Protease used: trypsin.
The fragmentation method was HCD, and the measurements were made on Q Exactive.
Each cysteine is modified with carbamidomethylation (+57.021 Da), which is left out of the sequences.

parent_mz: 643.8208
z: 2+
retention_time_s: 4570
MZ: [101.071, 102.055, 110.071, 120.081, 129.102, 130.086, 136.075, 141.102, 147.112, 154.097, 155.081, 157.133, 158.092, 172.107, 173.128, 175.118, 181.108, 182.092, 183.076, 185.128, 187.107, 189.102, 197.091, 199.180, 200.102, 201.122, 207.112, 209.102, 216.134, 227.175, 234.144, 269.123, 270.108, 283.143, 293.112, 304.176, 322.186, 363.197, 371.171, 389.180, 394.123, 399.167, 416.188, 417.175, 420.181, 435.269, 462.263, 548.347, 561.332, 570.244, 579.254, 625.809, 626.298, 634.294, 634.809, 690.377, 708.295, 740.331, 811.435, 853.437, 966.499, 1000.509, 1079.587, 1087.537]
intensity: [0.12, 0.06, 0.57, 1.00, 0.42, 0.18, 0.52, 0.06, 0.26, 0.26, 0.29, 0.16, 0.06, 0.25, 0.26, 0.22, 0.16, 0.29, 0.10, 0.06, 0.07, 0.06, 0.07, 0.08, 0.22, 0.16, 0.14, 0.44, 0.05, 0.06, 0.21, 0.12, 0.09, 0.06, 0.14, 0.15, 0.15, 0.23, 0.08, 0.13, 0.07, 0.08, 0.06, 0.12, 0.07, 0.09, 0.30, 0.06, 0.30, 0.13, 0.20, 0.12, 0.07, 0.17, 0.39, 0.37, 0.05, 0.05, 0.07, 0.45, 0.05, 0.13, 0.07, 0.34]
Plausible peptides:
1. QASFYEVVSTR	confident, 99%
Mods: none
Precursor mass error: -2.5 ppm
Intensity explained: 52%
Cleavages seen: 8 of 10
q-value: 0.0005
Observed mass: 1285.627 Da
Ions assigned:
175.118: y1
363.197: y3
462.263: y4
561.332: y5
690.377: y6
853.437: y7
1000.509: y8
1087.537: y9
200.102: b2
158.092: y1-NH3
182.092: b2-H2O
183.076: b2-NH3
269.123: b3-H2O
270.108: b3-NH3
416.188: b4-H2O
417.175: b4-NH3
579.254: b5-H2O
708.295: b6-H2O
101.071: a1
172.107: a2
634.809: parent-H2O^2
187.107: internal VS
293.112: internal YE
102.055: imm(E)
120.081: imm(F)
136.075: imm(Y)